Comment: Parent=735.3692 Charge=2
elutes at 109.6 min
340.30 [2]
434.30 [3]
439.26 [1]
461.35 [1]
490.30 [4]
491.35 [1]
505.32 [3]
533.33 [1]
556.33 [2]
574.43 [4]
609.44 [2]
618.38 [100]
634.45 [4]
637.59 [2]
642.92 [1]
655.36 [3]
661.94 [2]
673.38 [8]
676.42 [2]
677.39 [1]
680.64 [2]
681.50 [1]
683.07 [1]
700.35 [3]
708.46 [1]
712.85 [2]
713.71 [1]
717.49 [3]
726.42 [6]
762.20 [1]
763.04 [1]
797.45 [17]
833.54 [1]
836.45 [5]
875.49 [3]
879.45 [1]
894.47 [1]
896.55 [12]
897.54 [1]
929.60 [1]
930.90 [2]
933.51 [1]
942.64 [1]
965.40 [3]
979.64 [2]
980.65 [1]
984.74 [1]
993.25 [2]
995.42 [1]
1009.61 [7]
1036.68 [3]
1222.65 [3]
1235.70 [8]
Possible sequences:
  FSPELVYEAWTK - 0.99
Mods: none
Formula: C71H100N14O20
Share of listed intensity explained: 76%
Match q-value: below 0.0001
From protein: Activator of Hsp90 ATPase homologue 1/2-like C-terminal domain-containing protein (NWMN_2226, A0A0H3KIF7)
Position in protein: 21-32
Annotation: [(434.30, "y3 +WTK"), (505.32, "y4 +A"), (634.45, "y5 +E"), (797.45, "y6 +Y"), (896.55, "y7 +V"), (1009.61, "y8 +L"), (1235.70, "y10 +PE"), (618.38, "y10^2+"), (574.43, "b5"), (673.38, "b6 +V"), (836.45, "b7 +Y"), (965.40, "b8 +E"), (1036.68, "b9 +A"), (1222.65, "b10 +W"), (655.36, "b6-H2O"), (726.42, "prec-H2O^2+"), (897.54, "y7 isotope")]

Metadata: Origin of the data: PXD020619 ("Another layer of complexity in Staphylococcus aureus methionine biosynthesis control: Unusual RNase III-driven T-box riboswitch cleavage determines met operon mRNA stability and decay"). The sample analysed here came from Staphylococcus aureus subsp. aureus str. Newman. Sample details: strain: Newman; material: cells; medium: chemically defined medium without methionine; treatment: methionine addition after methionine deprivation; dose: 10 mM methionine; time: 240 min after methionine addition; method: Orbitrap Elite, label-free. The sample was digested using trypsin. Ion dissociation was performed by CID. Expect fragment mass errors of up to 0.5 m/z.